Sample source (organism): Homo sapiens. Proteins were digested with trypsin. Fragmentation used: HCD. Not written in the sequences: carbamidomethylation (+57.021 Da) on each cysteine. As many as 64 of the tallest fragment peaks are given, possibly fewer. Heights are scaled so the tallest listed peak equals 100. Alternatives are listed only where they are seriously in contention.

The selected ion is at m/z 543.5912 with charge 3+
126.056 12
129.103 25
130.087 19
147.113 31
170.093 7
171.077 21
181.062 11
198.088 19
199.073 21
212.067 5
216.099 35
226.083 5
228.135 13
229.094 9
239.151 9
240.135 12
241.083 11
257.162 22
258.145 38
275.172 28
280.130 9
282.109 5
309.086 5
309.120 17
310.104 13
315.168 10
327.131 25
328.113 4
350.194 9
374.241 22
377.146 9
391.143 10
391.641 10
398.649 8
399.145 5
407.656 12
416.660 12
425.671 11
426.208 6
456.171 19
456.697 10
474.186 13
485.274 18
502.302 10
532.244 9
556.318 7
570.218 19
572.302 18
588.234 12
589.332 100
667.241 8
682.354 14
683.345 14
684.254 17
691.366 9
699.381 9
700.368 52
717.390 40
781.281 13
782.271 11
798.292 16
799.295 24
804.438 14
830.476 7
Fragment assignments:
  147.113 y1
  275.172 y2
  374.241 y3
  502.302 y4
  589.332 y5
  717.390 y6
  830.476 y7
  199.073 b2
  328.113 b3
  799.295 b7
  129.103 y1-H2O
  130.087 y1-NH3
  257.162 y2-H2O
  258.145 y2-NH3
  485.274 y4-NH3
  572.302 y5-NH3
  699.381 y6-H2O
  700.368 y6-NH3
  350.194 y6-H2O++
  181.062 b2-H2O
  310.104 b3-H2O
  667.241 b6-H2O
  781.281 b7-H2O
  782.271 b7-NH3
  171.077 a2
  198.088 internal-QS-H2O
  216.099 internal-QS
  228.135 internal-NL
  229.094 internal-NN
  315.168 internal-SQV
Interpretation: (pyro)-QSEENNNLQSQVQK (confident)
Modifications: cyclisation to pyroglutamate on the N-terminus; Intensity explained: 64%; Backbone bonds with an ion: 9 of 13; Source protein: Retrotransposon-derived protein PEG10 (PEG10, Q86TG7); Position in protein: 23-36; Taxon: Homo sapiens; Neutral mass: 1627.752 Da; Stretches of unproven order: Q1-S2, E4-N7